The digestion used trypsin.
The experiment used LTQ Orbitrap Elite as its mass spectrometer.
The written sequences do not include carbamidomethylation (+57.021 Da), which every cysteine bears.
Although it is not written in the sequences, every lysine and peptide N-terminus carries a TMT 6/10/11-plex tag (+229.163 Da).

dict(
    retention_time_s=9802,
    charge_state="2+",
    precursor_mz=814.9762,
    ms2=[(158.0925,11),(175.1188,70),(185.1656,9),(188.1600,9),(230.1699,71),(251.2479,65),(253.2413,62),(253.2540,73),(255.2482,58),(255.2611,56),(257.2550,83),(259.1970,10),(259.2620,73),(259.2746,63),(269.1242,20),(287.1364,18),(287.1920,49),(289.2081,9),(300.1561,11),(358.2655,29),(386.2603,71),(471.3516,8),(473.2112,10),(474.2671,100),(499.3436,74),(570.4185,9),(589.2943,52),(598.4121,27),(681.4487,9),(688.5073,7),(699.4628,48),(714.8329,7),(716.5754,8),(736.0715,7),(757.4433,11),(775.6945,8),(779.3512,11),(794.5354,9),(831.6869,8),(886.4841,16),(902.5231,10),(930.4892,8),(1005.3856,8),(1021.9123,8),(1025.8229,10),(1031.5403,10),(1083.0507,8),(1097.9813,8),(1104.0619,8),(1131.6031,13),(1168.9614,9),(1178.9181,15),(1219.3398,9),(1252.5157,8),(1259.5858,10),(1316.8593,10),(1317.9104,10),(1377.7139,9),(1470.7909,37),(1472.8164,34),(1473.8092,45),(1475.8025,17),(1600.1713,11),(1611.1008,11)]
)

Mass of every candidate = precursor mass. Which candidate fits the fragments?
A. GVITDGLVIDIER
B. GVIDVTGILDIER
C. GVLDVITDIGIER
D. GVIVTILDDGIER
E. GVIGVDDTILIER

GVIVTILDDGIER, option D.

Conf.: almost certain
Peak annotations:
mz,ion
474.2671,y4
499.3436,b3
386.2603,b2
230.1699,cleaved tag
175.1188,y1
589.2943,y5
287.1920,b1
699.4628,b5
358.2655,a2
598.4121,b4
287.1364,y2-NH3
158.0925,y1-NH3
300.1561,internal-GIE
1031.5403,y9
259.1970,a1
794.5354,b6-H2O
681.4487,b5-H2O
570.4185,a4
930.4892,y8
471.3516,a3